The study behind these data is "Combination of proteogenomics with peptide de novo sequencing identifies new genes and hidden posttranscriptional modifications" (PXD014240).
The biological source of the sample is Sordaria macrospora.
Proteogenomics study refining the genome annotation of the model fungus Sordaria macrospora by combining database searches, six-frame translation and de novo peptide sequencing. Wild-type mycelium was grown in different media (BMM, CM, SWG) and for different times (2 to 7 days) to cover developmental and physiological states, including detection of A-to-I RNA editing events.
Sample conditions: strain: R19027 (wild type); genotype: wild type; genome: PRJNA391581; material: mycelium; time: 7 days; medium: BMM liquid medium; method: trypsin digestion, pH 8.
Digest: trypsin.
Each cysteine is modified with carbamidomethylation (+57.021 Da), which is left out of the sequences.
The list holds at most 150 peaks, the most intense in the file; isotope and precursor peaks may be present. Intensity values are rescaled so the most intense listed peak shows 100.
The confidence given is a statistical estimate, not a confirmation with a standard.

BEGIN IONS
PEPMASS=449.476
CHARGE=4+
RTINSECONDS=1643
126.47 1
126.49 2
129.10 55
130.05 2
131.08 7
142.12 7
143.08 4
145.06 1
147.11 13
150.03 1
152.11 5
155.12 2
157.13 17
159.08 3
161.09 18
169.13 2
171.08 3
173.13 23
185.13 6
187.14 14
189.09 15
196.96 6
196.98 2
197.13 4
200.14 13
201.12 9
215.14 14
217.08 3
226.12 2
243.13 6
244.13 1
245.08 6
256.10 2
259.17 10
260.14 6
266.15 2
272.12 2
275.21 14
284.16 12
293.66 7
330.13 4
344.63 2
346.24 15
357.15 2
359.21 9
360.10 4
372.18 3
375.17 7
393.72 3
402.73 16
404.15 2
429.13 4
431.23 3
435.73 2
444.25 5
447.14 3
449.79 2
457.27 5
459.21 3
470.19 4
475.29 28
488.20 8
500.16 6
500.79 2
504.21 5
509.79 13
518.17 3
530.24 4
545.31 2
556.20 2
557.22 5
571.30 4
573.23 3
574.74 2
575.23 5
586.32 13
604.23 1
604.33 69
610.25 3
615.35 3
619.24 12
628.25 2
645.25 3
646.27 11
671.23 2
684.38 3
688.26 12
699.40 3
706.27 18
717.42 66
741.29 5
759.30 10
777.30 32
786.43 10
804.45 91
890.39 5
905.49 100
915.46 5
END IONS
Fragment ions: y1-H2O at 129.10, internal SA-CO at 131.08, y1 at 147.11, internal AL-CO at 157.13, internal SA at 159.08, internal TS-CO at 161.09, internal TS-H2O at 171.08, internal SL-CO at 173.13, internal AL at 185.13, internal LT-CO at 187.14, internal TS at 189.09, internal LT-H2O at 197.13, internal AK at 200.14, internal SL at 201.12, internal LT at 215.14, internal DE-CO at 217.08, internal LE at 243.13, internal KD at 244.13, internal DE at 245.08, b2 at 260.14, y2 at 275.21, y5-H2O(2+) at 293.66, internal EEA at 330.13, b6-H2O(2+) at 344.63, y3 at 346.24, y6(2+) at 359.21, internal DED at 360.10, internal LEE at 372.18, b3 at 375.17, y7-H2O(2+) at 393.72, y7(2+) at 402.73, y12(3+) at 431.23, y8-H2O(2+) at 444.25, internal DEDS at 447.14, y4-H2O at 457.27, internal SLEE at 459.21, y4 at 475.29, internal KDED at 488.20, y9-H2O(2+) at 500.79, b4 at 504.21, y9(2+) at 509.79, y10(2+) at 545.31, y5-H2O at 586.32, y5 at 604.33, b5 at 619.24, b6-H2O at 688.26, y6-H2O at 699.40, b6 at 706.27, y6 at 717.42, b7-H2O at 759.30, b7 at 777.30, y7 at 804.45, b8 at 890.39, y8 at 905.49
Best hit: MKDEDSALTSLEEAKK
How sure: almost certain
Competing matches: none in contention
Mods: none; Molecular formula: C74H127N19O30S; Matched intensity: 84%; Cleavages seen: 14 of 15; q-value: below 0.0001; Protein: peptidylprolyl isomerase (SMACR_06278, A0A8S9A301); Precursor neutral mass: 1793.875 Da